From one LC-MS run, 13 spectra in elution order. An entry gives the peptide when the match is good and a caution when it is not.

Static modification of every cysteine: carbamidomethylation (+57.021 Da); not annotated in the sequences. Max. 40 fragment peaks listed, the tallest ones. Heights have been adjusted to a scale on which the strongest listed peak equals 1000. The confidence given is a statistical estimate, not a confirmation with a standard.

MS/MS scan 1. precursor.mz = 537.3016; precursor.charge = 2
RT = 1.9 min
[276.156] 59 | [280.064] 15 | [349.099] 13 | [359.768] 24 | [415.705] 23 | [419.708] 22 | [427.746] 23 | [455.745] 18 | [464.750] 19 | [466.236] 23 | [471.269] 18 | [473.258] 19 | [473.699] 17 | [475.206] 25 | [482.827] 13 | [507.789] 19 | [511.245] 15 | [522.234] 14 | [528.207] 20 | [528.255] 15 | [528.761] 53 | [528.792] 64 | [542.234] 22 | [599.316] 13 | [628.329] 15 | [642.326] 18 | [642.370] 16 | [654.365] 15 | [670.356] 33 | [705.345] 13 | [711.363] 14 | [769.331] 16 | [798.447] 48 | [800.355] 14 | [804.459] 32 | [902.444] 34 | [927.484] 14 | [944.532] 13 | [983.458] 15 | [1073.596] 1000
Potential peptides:
  RLAEEAKEK - 0.90
Protein match: ATP synthase subunit b (atpF, Q9AB66)
Ion assignments:
[276.156] 59 <y2> | [280.064] 15 <n/a> | [349.099] 13 <n/a> | [359.768] 24 <n/a> | [415.705] 23 <n/a> | [419.708] 22 <n/a> | [427.746] 23 <n/a> | [455.745] 18 <n/a> | [464.750] 19 <n/a> | [466.236] 23 <n/a> | [471.269] 18 <n/a> | [473.258] 19 <n/a> | [473.699] 17 <n/a> | [475.206] 25 <n/a> | [482.827] 13 <n/a> | [507.789] 19 <n/a> | [511.245] 15 <n/a> | [522.234] 14 <n/a> | [528.207] 20 <n/a> | [528.255] 15 <n/a> | [528.761] 53 <n/a> | [528.792] 64 <precursor-NH3^2> | [542.234] 22 <n/a> | [599.316] 13 <b5> | [628.329] 15 <n/a> | [642.326] 18 <n/a> | [642.370] 16 <n/a> | [654.365] 15 <n/a> | [670.356] 33 <b6> | [705.345] 13 <n/a> | [711.363] 14 <n/a> | [769.331] 16 <n/a> | [798.447] 48 <b7> | [800.355] 14 <n/a> | [804.459] 32 <n/a> | [902.444] 34 <n/a> | [927.484] 14 <b8> | [944.532] 13 <n/a> | [983.458] 15 <n/a> | [1073.596] 1000 <precursor>

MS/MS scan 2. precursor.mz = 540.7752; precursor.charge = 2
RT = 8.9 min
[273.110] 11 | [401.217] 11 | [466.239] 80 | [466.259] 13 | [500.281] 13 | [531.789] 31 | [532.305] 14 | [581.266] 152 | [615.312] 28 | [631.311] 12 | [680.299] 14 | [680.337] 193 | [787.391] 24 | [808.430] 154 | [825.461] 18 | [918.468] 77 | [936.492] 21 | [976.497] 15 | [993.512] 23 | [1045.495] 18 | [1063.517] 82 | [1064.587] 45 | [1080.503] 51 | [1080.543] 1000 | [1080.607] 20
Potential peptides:
  SGQKVDYQR - 0.99
Protein match: TonB-dependent outer membrane receptor (CCNA_01155, A0A0H3C8S1)
Ion assignments:
[273.110] 11 <n/a> | [401.217] 11 <b4> | [466.239] 80 <y3> | [466.259] 13 <n/a> | [500.281] 13 <b5> | [531.789] 31 <n/a> | [532.305] 14 <n/a> | [581.266] 152 <y4> | [615.312] 28 <b6> | [631.311] 12 <n/a> | [680.299] 14 <n/a> | [680.337] 193 <y5> | [787.391] 24 <n/a> | [808.430] 154 <y6> | [825.461] 18 <n/a> | [918.468] 77 <y7-H2O> | [936.492] 21 <y7> | [976.497] 15 <y8-NH3> | [993.512] 23 <y8> | [1045.495] 18 <n/a> | [1063.517] 82 <n/a> | [1064.587] 45 <n/a> | [1080.503] 51 <n/a> | [1080.543] 1000 <precursor> | [1080.607] 20 <n/a>

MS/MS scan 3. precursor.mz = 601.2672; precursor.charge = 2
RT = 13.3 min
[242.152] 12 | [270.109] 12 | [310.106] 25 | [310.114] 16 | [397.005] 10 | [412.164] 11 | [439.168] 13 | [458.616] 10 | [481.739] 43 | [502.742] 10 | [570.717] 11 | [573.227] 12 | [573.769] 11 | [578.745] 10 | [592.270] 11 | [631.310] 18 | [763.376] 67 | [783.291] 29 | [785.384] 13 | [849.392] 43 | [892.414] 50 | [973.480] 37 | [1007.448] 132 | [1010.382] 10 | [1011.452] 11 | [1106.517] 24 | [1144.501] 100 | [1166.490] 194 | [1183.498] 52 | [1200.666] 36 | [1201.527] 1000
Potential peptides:
  GHDESQEMLR - 0.99
Protein match: Chemotaxis protein methyltransferase (CCNA_00444, A0A0H3C6W0)
Ion assignments:
[242.152] 12 <n/a> | [270.109] 12 <n/a> | [310.106] 25 <n/a> | [310.114] 16 <b3> | [397.005] 10 <n/a> | [412.164] 11 <n/a> | [439.168] 13 <n/a> | [458.616] 10 <n/a> | [481.739] 43 <n/a> | [502.742] 10 <n/a> | [570.717] 11 <n/a> | [573.227] 12 <n/a> | [573.769] 11 <n/a> | [578.745] 10 <n/a> | [592.270] 11 <n/a> | [631.310] 18 <n/a> | [763.376] 67 <y6> | [783.291] 29 <b7> | [785.384] 13 <n/a> | [849.392] 43 <n/a> | [892.414] 50 <y7> | [973.480] 37 <n/a> | [1007.448] 132 <y8> | [1010.382] 10 <b9-NH3> | [1011.452] 11 <n/a> | [1106.517] 24 <n/a> | [1144.501] 100 <y9> | [1166.490] 194 <n/a> | [1183.498] 52 <n/a> | [1200.666] 36 <n/a> | [1201.527] 1000 <precursor>

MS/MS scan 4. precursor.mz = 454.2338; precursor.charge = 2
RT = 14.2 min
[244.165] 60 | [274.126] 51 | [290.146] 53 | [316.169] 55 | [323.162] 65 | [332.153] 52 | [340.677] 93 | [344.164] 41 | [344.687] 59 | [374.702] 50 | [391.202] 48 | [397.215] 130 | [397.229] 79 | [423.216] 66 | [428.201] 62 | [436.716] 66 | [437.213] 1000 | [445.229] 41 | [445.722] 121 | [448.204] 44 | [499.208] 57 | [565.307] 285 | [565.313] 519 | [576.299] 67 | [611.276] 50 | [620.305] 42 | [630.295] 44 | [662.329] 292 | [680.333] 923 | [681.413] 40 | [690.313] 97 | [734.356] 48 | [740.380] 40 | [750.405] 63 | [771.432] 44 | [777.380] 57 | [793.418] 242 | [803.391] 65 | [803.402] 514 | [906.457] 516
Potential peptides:
  NLDKFDR - 0.99
Protein match: VWA domain-containing protein (CCNA_02155, A0A0H3C952)
Ion assignments:
[244.165] 60 <n/a> | [274.126] 51 <n/a> | [290.146] 53 <y2> | [316.169] 55 <n/a> | [323.162] 65 <n/a> | [332.153] 52 <y5-NH3^2> | [340.677] 93 <n/a> | [344.164] 41 <n/a> | [344.687] 59 <n/a> | [374.702] 50 <n/a> | [391.202] 48 <n/a> | [397.215] 130 <y6^2> | [397.229] 79 <n/a> | [423.216] 66 <n/a> | [428.201] 62 <n/a> | [436.716] 66 <n/a> | [437.213] 1000 <y3> | [445.229] 41 <precursor-H2O^2> | [445.722] 121 <precursor-NH3^2> | [448.204] 44 <n/a> | [499.208] 57 <n/a> | [565.307] 285 <y4> | [565.313] 519 <n/a> | [576.299] 67 <n/a> | [611.276] 50 <n/a> | [620.305] 42 <n/a> | [630.295] 44 <n/a> | [662.329] 292 <y5-H2O> | [680.333] 923 <y5> | [681.413] 40 <n/a> | [690.313] 97 <n/a> | [734.356] 48 <n/a> | [740.380] 40 <n/a> | [750.405] 63 <n/a> | [771.432] 44 <n/a> | [777.380] 57 <n/a> | [793.418] 242 <y6> | [803.391] 65 <n/a> | [803.402] 514 <n/a> | [906.457] 516 <n/a>

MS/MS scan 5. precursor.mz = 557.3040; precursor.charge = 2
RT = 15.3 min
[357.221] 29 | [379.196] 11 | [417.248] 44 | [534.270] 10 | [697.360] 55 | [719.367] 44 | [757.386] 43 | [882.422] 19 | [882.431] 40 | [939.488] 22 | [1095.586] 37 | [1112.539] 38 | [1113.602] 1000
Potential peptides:
  LSRPQDLER - 0.90
Protein match: Palmitoyl-protein thioesterase ABHD10, mitochondrial (CCNA_01105, A0A0H3C5J8)
Ion assignments:
[357.221] 29 <b3> | [379.196] 11 <y6^2> | [417.248] 44 <y3> | [534.270] 10 <n/a> | [697.360] 55 <b6> | [719.367] 44 <n/a> | [757.386] 43 <y6> | [882.422] 19 <n/a> | [882.431] 40 <n/a> | [939.488] 22 <b8> | [1095.586] 37 <n/a> | [1112.539] 38 <n/a> | [1113.602] 1000 <precursor>

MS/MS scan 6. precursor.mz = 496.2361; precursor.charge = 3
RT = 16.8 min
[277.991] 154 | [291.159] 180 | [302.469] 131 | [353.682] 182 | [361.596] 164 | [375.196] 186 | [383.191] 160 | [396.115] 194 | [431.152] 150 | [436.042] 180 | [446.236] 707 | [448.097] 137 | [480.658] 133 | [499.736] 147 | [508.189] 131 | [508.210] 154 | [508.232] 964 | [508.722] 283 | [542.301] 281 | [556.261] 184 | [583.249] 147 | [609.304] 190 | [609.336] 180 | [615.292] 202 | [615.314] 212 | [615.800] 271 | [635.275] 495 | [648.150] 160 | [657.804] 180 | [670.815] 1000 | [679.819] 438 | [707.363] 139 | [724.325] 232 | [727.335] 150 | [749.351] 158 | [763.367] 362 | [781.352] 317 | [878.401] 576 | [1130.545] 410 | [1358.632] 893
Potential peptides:
  GAETLHDGPYAEAR - 0.99
Protein match: YCII-related domain protein (CCNA_00394, A0A0H3C3I1)
Ion assignments:
[277.991] 154 <n/a> | [291.159] 180 <n/a> | [302.469] 131 <n/a> | [353.682] 182 <y6^2> | [361.596] 164 <n/a> | [375.196] 186 <y3> | [383.191] 160 <n/a> | [396.115] 194 <n/a> | [431.152] 150 <n/a> | [436.042] 180 <n/a> | [446.236] 707 <y4> | [448.097] 137 <n/a> | [480.658] 133 <n/a> | [499.736] 147 <n/a> | [508.189] 131 <n/a> | [508.210] 154 <n/a> | [508.232] 964 <y9^2> | [508.722] 283 <n/a> | [542.301] 281 <n/a> | [556.261] 184 <y10-NH3^2> | [583.249] 147 <n/a> | [609.304] 190 <b6> | [609.336] 180 <n/a> | [615.292] 202 <y11^2> | [615.314] 212 <n/a> | [615.800] 271 <y11^2 iso1> | [635.275] 495 <n/a> | [648.150] 160 <n/a> | [657.804] 180 <n/a> | [670.815] 1000 <y12-H2O^2> | [679.819] 438 <y12^2> | [707.363] 139 <n/a> | [724.325] 232 <b7> | [727.335] 150 <n/a> | [749.351] 158 <n/a> | [763.367] 362 <y7> | [781.352] 317 <b8> | [878.401] 576 <b9> | [1130.545] 410 <n/a> | [1358.632] 893 <y12>

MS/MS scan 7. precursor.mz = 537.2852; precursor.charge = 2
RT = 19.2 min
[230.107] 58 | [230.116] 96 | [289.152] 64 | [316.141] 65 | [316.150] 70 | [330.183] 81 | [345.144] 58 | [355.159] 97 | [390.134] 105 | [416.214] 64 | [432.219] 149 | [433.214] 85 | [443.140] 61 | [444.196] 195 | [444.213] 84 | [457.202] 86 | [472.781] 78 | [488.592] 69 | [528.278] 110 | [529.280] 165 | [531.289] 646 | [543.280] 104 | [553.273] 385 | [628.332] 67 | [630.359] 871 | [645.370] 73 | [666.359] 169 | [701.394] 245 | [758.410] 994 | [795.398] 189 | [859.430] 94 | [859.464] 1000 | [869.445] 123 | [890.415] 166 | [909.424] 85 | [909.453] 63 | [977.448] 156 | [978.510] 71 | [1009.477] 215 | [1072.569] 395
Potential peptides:
  DVTGAVVEQR - 0.99
Protein match: Arylamine N-acetyltransferase (CCNA_01634, A0A0H3C732)
Ion assignments:
[230.107] 58 <n/a> | [230.116] 96 <internal TGA> | [289.152] 64 <n/a> | [316.141] 65 <n/a> | [316.150] 70 <b3> | [330.183] 81 <n/a> | [345.144] 58 <n/a> | [355.159] 97 <b4-H2O> | [390.134] 105 <n/a> | [416.214] 64 <a5> | [432.219] 149 <y3> | [433.214] 85 <n/a> | [443.140] 61 <n/a> | [444.196] 195 <n/a> | [444.213] 84 <b5> | [457.202] 86 <n/a> | [472.781] 78 <n/a> | [488.592] 69 <n/a> | [528.278] 110 <precursor-H2O^2> | [529.280] 165 <n/a> | [531.289] 646 <y4> | [543.280] 104 <b6> | [553.273] 385 <n/a> | [628.332] 67 <n/a> | [630.359] 871 <y5> | [645.370] 73 <n/a> | [666.359] 169 <n/a> | [701.394] 245 <y6> | [758.410] 994 <y7> | [795.398] 189 <n/a> | [859.430] 94 <n/a> | [859.464] 1000 <y8> | [869.445] 123 <n/a> | [890.415] 166 <n/a> | [909.424] 85 <n/a> | [909.453] 63 <n/a> | [977.448] 156 <n/a> | [978.510] 71 <n/a> | [1009.477] 215 <n/a> | [1072.569] 395 <n/a>

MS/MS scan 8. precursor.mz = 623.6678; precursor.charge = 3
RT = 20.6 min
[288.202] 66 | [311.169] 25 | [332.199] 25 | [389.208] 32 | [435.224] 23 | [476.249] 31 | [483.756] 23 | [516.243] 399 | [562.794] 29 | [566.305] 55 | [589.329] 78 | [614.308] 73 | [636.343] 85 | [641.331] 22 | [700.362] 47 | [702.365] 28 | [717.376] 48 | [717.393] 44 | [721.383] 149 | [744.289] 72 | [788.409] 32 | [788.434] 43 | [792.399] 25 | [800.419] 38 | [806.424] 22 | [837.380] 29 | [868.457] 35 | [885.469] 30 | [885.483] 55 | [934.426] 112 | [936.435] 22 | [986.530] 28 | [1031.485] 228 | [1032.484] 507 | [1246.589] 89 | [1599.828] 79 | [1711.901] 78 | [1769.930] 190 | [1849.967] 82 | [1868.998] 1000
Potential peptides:
  VGLSAHAGKYPAQLSGGQK - 0.99
Protein match: Methionine import ATP-binding protein MetN (metN, Q9A502)
Ion assignments:
[288.202] 66 <n/a> | [311.169] 25 <n/a> | [332.199] 25 <y3> | [389.208] 32 <y4> | [435.224] 23 <n/a> | [476.249] 31 <y5> | [483.756] 23 <b10-H2O^2> | [516.243] 399 <n/a> | [562.794] 29 <n/a> | [566.305] 55 <n/a> | [589.329] 78 <y6> | [614.308] 73 <n/a> | [636.343] 85 <b7> | [641.331] 22 <n/a> | [700.362] 47 <y7-NH3> | [702.365] 28 <n/a> | [717.376] 48 <n/a> | [717.393] 44 <y7> | [721.383] 149 <y14^2> | [744.289] 72 <n/a> | [788.409] 32 <n/a> | [788.434] 43 <y8> | [792.399] 25 <n/a> | [800.419] 38 <y16^2> | [806.424] 22 <n/a> | [837.380] 29 <n/a> | [868.457] 35 <y9-NH3> | [885.469] 30 <y18^2> | [885.483] 55 <y9> | [934.426] 112 <n/a> | [936.435] 22 <n/a> | [986.530] 28 <n/a> | [1031.485] 228 <n/a> | [1032.484] 507 <n/a> | [1246.589] 89 <n/a> | [1599.828] 79 <y16> | [1711.901] 78 <n/a> | [1769.930] 190 <y18> | [1849.967] 82 <n/a> | [1868.998] 1000 <precursor>

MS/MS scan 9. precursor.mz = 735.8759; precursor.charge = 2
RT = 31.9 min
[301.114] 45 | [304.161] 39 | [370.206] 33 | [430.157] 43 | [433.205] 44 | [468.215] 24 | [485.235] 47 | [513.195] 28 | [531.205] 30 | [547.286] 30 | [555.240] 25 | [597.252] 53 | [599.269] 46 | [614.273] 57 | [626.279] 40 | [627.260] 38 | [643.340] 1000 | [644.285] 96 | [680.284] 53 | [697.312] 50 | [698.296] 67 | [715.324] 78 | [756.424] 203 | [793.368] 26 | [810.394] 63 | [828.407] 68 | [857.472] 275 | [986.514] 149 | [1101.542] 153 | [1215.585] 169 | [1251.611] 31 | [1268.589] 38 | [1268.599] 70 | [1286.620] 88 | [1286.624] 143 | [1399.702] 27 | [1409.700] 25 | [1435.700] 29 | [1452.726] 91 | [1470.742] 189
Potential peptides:
  AIANDETLPLEER - 0.99
Protein match: Small ribosomal subunit protein uS14 (rpsN, Q9A8U0)
Ion assignments:
[301.114] 45 <internal AND> | [304.161] 39 <y2> | [370.206] 33 <b4> | [430.157] 43 <internal ANDE> | [433.205] 44 <y3> | [468.215] 24 <n/a> | [485.235] 47 <b5> | [513.195] 28 <n/a> | [531.205] 30 <n/a> | [547.286] 30 <n/a> | [555.240] 25 <n/a> | [597.252] 53 <b6-NH3> | [599.269] 46 <n/a> | [614.273] 57 <b6> | [626.279] 40 <n/a> | [627.260] 38 <n/a> | [643.340] 1000 <y5> | [644.285] 96 <n/a> | [680.284] 53 <n/a> | [697.312] 50 <b7-H2O> | [698.296] 67 <b7-NH3> | [715.324] 78 <b7> | [756.424] 203 <y6> | [793.368] 26 <n/a> | [810.394] 63 <b8-H2O> | [828.407] 68 <b8> | [857.472] 275 <y7> | [986.514] 149 <y8> | [1101.542] 153 <y9> | [1215.585] 169 <y10> | [1251.611] 31 <n/a> | [1268.589] 38 <n/a> | [1268.599] 70 <y11-H2O> | [1286.620] 88 <n/a> | [1286.624] 143 <y11> | [1399.702] 27 <y12> | [1409.700] 25 <n/a> | [1435.700] 29 <n/a> | [1452.726] 91 <n/a> | [1470.742] 189 <precursor>

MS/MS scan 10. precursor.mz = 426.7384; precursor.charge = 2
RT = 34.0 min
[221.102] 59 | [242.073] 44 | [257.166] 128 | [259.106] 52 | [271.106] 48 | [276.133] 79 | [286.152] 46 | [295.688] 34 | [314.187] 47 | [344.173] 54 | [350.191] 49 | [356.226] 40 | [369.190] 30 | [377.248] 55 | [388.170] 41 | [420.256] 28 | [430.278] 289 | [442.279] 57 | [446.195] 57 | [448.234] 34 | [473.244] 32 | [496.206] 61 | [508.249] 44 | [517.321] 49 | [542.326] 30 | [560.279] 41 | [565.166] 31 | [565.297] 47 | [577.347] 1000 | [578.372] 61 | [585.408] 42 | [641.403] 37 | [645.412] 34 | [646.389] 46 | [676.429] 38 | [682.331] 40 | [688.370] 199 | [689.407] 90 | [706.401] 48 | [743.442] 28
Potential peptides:
  FQFGVVR - 0.80
  anything else - 0.20
Ion assignments:
[221.102] 59 <n/a> | [242.073] 44 <n/a> | [257.166] 128 <n/a> | [259.106] 52 <b2-NH3> | [271.106] 48 <n/a> | [276.133] 79 <b2> | [286.152] 46 <n/a> | [295.688] 34 <n/a> | [314.187] 47 <n/a> | [344.173] 54 <n/a> | [350.191] 49 <n/a> | [356.226] 40 <y3-NH3> | [369.190] 30 <n/a> | [377.248] 55 <n/a> | [388.170] 41 <n/a> | [420.256] 28 <n/a> | [430.278] 289 <y4> | [442.279] 57 <n/a> | [446.195] 57 <n/a> | [448.234] 34 <n/a> | [473.244] 32 <n/a> | [496.206] 61 <n/a> | [508.249] 44 <n/a> | [517.321] 49 <n/a> | [542.326] 30 <n/a> | [560.279] 41 <n/a> | [565.166] 31 <n/a> | [565.297] 47 <n/a> | [577.347] 1000 <y5> | [578.372] 61 <n/a> | [585.408] 42 <n/a> | [641.403] 37 <n/a> | [645.412] 34 <n/a> | [646.389] 46 <n/a> | [676.429] 38 <n/a> | [682.331] 40 <n/a> | [688.370] 199 <y6-NH3> | [689.407] 90 <n/a> | [706.401] 48 <n/a> | [743.442] 28 <n/a>

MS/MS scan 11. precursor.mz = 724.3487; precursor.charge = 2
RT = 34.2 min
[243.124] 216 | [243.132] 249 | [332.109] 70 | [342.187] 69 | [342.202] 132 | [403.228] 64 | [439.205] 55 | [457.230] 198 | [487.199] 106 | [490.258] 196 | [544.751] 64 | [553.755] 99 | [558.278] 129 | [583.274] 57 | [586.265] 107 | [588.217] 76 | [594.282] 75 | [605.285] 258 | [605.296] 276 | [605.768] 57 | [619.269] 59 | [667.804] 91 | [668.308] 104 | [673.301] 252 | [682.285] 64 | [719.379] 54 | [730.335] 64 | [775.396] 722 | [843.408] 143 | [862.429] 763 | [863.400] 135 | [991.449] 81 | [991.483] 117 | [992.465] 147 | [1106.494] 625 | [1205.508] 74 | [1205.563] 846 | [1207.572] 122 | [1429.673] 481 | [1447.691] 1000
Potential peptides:
  LEVDESGLDSLDR - 0.99
Protein match: Holliday junction branch migration complex subunit RuvB (ruvB, B8H454)
Ion assignments:
[243.124] 216 <n/a> | [243.132] 249 <b2> | [332.109] 70 <internal DES> | [342.187] 69 <n/a> | [342.202] 132 <b3> | [403.228] 64 <y3> | [439.205] 55 <n/a> | [457.230] 198 <b4> | [487.199] 106 <n/a> | [490.258] 196 <y4> | [544.751] 64 <y10-H2O^2> | [553.755] 99 <y10^2> | [558.278] 129 <a5> | [583.274] 57 <n/a> | [586.265] 107 <b5> | [588.217] 76 <n/a> | [594.282] 75 <y11-H2O^2> | [605.285] 258 <y5> | [605.296] 276 <n/a> | [605.768] 57 <n/a> | [619.269] 59 <n/a> | [667.804] 91 <y12^2> | [668.308] 104 <y12^2 iso1> | [673.301] 252 <b6> | [682.285] 64 <n/a> | [719.379] 54 <n/a> | [730.335] 64 <b7> | [775.396] 722 <y7> | [843.408] 143 <b8> | [862.429] 763 <y8> | [863.400] 135 <n/a> | [991.449] 81 <n/a> | [991.483] 117 <y9> | [992.465] 147 <n/a> | [1106.494] 625 <y10> | [1205.508] 74 <n/a> | [1205.563] 846 <y11> | [1207.572] 122 <n/a> | [1429.673] 481 <n/a> | [1447.691] 1000 <precursor>

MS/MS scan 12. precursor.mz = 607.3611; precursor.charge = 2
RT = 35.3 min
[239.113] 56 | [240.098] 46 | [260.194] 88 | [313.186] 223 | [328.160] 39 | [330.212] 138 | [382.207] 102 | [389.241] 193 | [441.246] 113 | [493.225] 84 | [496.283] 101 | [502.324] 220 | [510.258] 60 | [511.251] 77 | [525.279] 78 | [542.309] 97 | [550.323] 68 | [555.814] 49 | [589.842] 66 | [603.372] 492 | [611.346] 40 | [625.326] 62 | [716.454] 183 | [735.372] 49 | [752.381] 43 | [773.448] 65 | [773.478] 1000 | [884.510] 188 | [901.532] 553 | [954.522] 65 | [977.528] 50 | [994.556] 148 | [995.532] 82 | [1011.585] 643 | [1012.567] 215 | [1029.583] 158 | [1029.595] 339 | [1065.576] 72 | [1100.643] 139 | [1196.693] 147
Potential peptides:
  LAQQGLTLEIK - 0.99
Protein match: Lipoprotein (CCNA_02747, A0A0H3CD03)
Ion assignments:
[239.113] 56 <n/a> | [240.098] 46 <n/a> | [260.194] 88 <y2> | [313.186] 223 <b3> | [328.160] 39 <internal AQQ> | [330.212] 138 <n/a> | [382.207] 102 <n/a> | [389.241] 193 <y3> | [441.246] 113 <b4> | [493.225] 84 <n/a> | [496.283] 101 <n/a> | [502.324] 220 <y4> | [510.258] 60 <n/a> | [511.251] 77 <n/a> | [525.279] 78 <n/a> | [542.309] 97 <y10-NH3^2> | [550.323] 68 <n/a> | [555.814] 49 <n/a> | [589.842] 66 <n/a> | [603.372] 492 <y5> | [611.346] 40 <b6> | [625.326] 62 <n/a> | [716.454] 183 <y6> | [735.372] 49 <n/a> | [752.381] 43 <n/a> | [773.448] 65 <n/a> | [773.478] 1000 <y7> | [884.510] 188 <y8-NH3> | [901.532] 553 <y8> | [954.522] 65 <b9> | [977.528] 50 <n/a> | [994.556] 148 <n/a> | [995.532] 82 <n/a> | [1011.585] 643 <y9-H2O> | [1012.567] 215 <y9-NH3> | [1029.583] 158 <n/a> | [1029.595] 339 <y9> | [1065.576] 72 <n/a> | [1100.643] 139 <y10> | [1196.693] 147 <n/a>

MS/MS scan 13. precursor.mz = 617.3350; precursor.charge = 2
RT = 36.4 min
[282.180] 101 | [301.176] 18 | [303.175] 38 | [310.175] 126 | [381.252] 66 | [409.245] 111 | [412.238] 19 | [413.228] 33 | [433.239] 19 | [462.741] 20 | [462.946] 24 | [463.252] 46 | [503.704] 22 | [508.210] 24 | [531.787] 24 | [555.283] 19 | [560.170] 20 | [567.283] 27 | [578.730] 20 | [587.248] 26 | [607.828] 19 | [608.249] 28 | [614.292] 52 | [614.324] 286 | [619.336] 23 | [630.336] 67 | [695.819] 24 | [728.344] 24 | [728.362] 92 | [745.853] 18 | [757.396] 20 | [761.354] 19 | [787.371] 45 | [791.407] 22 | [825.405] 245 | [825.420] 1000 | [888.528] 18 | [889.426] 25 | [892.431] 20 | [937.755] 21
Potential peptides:
  (-17.03)-QVVVPNPDVAGR - 0.90
Protein match: ATP-dependent zinc metalloprotease FtsH (ftsH, B8H444)
Ion assignments:
[282.180] 101 <a3> | [301.176] 18 <n/a> | [303.175] 38 <y3> | [310.175] 126 <b3> | [381.252] 66 <n/a> | [409.245] 111 <b4> | [412.238] 19 <n/a> | [413.228] 33 <n/a> | [433.239] 19 <n/a> | [462.741] 20 <y9^2> | [462.946] 24 <n/a> | [463.252] 46 <n/a> | [503.704] 22 <n/a> | [508.210] 24 <n/a> | [531.787] 24 <n/a> | [555.283] 19 <n/a> | [560.170] 20 <n/a> | [567.283] 27 <n/a> | [578.730] 20 <n/a> | [587.248] 26 <n/a> | [607.828] 19 <n/a> | [608.249] 28 <n/a> | [614.292] 52 <n/a> | [614.324] 286 <y6> | [619.336] 23 <n/a> | [630.336] 67 <n/a> | [695.819] 24 <n/a> | [728.344] 24 <n/a> | [728.362] 92 <y7> | [745.853] 18 <n/a> | [757.396] 20 <n/a> | [761.354] 19 <n/a> | [787.371] 45 <n/a> | [791.407] 22 <n/a> | [825.405] 245 <n/a> | [825.420] 1000 <y8> | [888.528] 18 <n/a> | [889.426] 25 <n/a> | [892.431] 20 <n/a> | [937.755] 21 <n/a>

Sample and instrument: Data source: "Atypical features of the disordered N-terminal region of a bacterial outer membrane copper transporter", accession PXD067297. The sample was taken from Caulobacter vibrioides NA1000. Recorded for this sample: strain: NA1000; medium: PYE. Protease: trypsin. Mass spectrometer: timsTOF Pro.